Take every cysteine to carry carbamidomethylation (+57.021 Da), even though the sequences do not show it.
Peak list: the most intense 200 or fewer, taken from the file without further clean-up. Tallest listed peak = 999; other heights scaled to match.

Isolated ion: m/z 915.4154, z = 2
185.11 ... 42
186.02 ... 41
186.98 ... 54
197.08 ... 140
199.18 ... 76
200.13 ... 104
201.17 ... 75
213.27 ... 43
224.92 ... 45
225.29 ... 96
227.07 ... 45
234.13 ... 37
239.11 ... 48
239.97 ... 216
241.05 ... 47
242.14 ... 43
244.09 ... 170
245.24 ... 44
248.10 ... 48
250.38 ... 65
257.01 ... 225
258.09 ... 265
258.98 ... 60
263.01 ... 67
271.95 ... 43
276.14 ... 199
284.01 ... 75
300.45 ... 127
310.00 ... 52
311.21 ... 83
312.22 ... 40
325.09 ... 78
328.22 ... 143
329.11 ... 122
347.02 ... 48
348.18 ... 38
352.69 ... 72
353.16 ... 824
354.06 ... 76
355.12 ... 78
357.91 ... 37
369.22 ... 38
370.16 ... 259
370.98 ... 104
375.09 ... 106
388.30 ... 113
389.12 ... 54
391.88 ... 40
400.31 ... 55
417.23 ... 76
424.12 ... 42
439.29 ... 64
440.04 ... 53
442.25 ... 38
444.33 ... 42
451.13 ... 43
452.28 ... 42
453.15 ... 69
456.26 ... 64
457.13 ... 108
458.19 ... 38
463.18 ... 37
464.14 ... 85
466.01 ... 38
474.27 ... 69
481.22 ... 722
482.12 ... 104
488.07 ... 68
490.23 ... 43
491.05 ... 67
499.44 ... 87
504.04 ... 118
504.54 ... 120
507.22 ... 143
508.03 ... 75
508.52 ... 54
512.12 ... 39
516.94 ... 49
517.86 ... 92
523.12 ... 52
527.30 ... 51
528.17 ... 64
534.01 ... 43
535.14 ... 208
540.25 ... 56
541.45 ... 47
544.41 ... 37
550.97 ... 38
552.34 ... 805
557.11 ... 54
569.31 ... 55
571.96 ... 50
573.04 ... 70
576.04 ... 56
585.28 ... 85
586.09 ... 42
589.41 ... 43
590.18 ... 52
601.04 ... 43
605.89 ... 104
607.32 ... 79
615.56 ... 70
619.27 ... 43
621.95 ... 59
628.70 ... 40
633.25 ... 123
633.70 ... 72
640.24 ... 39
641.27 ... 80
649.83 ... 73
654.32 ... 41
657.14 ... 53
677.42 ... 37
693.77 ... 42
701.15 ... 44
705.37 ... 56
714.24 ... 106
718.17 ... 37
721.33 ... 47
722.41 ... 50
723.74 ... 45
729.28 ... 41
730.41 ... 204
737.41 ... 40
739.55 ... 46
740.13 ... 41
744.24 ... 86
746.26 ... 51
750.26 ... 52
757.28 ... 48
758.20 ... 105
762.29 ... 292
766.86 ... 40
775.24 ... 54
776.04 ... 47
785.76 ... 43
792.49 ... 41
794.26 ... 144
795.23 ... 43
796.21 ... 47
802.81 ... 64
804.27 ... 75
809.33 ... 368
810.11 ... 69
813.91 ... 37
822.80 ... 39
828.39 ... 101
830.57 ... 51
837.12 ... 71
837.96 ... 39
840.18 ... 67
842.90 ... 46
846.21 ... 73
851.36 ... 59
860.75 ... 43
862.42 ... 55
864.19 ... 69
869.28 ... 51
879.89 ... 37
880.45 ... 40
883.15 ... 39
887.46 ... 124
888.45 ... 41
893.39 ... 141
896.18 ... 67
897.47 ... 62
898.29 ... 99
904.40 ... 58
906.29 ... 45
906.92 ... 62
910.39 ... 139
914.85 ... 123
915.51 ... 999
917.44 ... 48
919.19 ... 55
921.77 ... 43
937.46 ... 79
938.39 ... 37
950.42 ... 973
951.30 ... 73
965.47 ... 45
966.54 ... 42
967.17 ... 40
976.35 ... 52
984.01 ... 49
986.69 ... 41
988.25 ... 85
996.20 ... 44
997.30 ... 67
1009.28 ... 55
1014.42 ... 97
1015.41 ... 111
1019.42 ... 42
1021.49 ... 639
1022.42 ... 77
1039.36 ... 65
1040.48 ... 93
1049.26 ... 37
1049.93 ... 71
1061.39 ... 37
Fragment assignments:
y2 276.14
y3 375.09
y5 633.25
y6 762.29
y7 893.39
y8 950.42
y9 1021.49
b3 353.16
b4 481.22
b5 552.34
b7 809.33
b8 880.45
b9 937.46
y2-H2O 258.09
b4-H2O 463.18
b4-NH3 464.14
b5-NH3 535.14
b8-H2O 862.42
a2 197.08
a3 325.09
a10 1040.48
b3 isotope 354.06
b4 isotope 482.12
b9 isotope 938.39
y8 isotope 951.30
y9 isotope 1022.42
Sequence: [Gln->pyro-Glu]-QLQQAQEAGMEEEVEK [0.99]
PTMs: cyclisation to pyroglutamate on the N-terminus | Elemental formula: C75H120N20O31S | Precursor mass error: +0.7 ppm | Cleavages seen: 10 of 15

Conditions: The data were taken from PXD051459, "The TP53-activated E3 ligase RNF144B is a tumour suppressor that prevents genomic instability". The sample derives from Mus musculus. Sample details: material: oncogene-expressing (E1A, HRas G12V) mouse embryonic fibroblasts; genotype: control shRNA (Renilla); medium: DMEM with 10% FBS. Enzyme used for proteolysis: trypsin. MS/MS on Orbitrap Eclipse, fragmentation by HCD. Fragments were measured at unit resolution, so match them within 0.5 m/z.